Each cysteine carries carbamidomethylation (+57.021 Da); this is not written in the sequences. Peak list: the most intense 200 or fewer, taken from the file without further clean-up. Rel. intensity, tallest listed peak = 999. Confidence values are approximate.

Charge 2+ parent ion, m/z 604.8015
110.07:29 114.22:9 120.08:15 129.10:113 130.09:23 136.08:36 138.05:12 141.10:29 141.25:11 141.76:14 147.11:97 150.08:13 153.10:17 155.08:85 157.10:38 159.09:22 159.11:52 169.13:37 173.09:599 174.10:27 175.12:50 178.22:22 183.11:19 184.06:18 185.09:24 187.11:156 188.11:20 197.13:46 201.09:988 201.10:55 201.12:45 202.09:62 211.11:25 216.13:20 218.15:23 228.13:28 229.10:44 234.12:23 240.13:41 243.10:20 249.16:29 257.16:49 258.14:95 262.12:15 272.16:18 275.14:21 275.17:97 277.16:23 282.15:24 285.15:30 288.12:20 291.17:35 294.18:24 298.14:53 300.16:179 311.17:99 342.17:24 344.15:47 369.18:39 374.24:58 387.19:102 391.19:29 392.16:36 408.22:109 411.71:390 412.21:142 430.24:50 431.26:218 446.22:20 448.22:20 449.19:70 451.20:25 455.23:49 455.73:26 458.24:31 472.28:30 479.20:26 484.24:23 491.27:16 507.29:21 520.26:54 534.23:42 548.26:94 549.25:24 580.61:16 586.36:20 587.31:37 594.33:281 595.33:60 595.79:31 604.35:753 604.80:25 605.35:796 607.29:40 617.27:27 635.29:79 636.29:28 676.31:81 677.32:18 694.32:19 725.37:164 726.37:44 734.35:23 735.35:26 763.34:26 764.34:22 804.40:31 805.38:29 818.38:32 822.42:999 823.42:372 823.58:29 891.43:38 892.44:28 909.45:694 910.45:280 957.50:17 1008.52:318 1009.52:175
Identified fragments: 147.11 -> y(1) | 275.17 -> y(2) | 374.24 -> y(3) | 431.26 -> y(4) | 594.33 -> y(5) | 725.37 -> y(6) | 822.42 -> y(7) | 411.71 -> y(7)^2 | 909.45 -> y(8) | 455.23 -> y(8)^2 | 1008.52 -> y(9) | 201.09 -> b(2) | 300.16 -> b(3) | 387.19 -> b(4) | 484.24 -> b(5) | 129.10 -> y(1)-18 | 130.09 -> y(1)-17 | 257.16 -> y(2)-18 | 258.14 -> y(2)-17 | 446.22 -> y(8)-18^2 | 282.15 -> b(3)-18 | 369.18 -> b(4)-18 | 173.09 -> a(2) | 272.16 -> a(3) | 157.10 -> int. GV | 159.11 -> int. VS-28 | 185.09 -> int. SP | 187.11 -> int. VS | 201.10 -> int. PM-28 | 228.13 -> int. VQ | 229.10 -> int. PM | 285.15 -> int. GVQ | 392.16 -> int. PMY | 448.22 -> int. YGVQ | 449.19 -> int. PMYG | 479.20 -> int. SPMY | 548.26 -> int. PMYGV | 676.31 -> int. PMYGVQ | 136.08 -> immonium Y | 174.10 -> a(2) isotope | 188.11 -> int. VS isotope | 202.09 -> b(2) isotope | 412.21 -> y(7)^2 isotope | 455.73 -> y(8)^2 isotope | 549.25 -> int. PMYGV isotope | 595.33 -> y(5) isotope | 677.32 -> int. PMYGVQ isotope | 726.37 -> y(6) isotope | 823.42 -> y(7) isotope | 910.45 -> y(8) isotope | 1009.52 -> y(9) isotope
Suggested sequence: AEVSPMYGVQK
Certainty: 0.99
PTMs: none; Elemental formula: C53H85N13O17S; Theoretical neutral mass: 1207.5907 Da; Matched intensity: 68%; Bonds covered: 9 of 10; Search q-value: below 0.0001; Order not fixed by the main ion series: A1-E2

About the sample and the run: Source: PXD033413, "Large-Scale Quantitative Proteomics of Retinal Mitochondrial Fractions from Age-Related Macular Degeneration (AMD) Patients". Species of origin: Homo sapiens. Sample conditions: material: retinal pigment epithelium, organelle-enriched fraction; clinical group: early AMD (Minnesota Grading System stage 2). Enzymatic digestion was performed using trypsin. Acquisition instrument: Orbitrap Fusion Lumos.